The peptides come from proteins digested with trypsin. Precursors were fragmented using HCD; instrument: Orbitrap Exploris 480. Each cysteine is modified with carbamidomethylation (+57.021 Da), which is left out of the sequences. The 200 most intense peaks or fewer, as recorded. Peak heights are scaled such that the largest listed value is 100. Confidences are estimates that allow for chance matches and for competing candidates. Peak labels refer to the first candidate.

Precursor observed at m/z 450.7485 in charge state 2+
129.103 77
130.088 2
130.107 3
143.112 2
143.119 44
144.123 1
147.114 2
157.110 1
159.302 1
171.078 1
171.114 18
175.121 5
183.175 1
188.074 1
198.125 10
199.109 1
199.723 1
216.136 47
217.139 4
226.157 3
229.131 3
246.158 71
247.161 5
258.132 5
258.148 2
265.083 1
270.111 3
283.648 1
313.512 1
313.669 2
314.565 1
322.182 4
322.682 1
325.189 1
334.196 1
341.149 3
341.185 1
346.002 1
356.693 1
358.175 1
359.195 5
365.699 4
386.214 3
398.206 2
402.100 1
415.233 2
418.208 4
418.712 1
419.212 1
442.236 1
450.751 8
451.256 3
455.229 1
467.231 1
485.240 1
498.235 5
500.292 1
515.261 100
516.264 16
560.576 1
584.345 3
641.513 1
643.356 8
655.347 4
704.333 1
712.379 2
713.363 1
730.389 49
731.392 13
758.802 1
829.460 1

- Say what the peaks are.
  143.119 [a2], 144.123 [a2 isotope], 157.110 [y1-18], 171.114 [b2], 175.121 [y1], 198.125 [SK-18 internal], 216.136 [SK internal], 217.139 [SK internal isotope], 226.157 [KP internal], 229.131 [y2-17], 246.158 [y2], 247.161 [y2 isotope], 258.132 [y5^2+], 258.148 [b3], 270.111 [PGD internal], 313.669 [y6-17^2+], 322.182 [y6^2+], 322.682 [y6^2+ isotope], 341.149 [PGDA internal], 356.693 [y7-18^2+], 365.699 [y7^2+], 398.206 [KPGD internal], 415.233 [y8^2+], 418.208 [y4], 419.212 [y4 isotope], 442.236 [p-17^2+], 450.751 [p^2+], 451.256 [p^2+ isotope], 498.235 [y5-17], 515.261 [y5], 516.264 [y5 isotope], 643.356 [y6], 655.347 [b7], 712.379 [y7-18], 713.363 [y7-17], 730.389 [y7], 731.392 [y7 isotope], 829.460 [y8]

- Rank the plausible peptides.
  AVSKPGDAR
Assignment confidence: very strong
Runners-up: none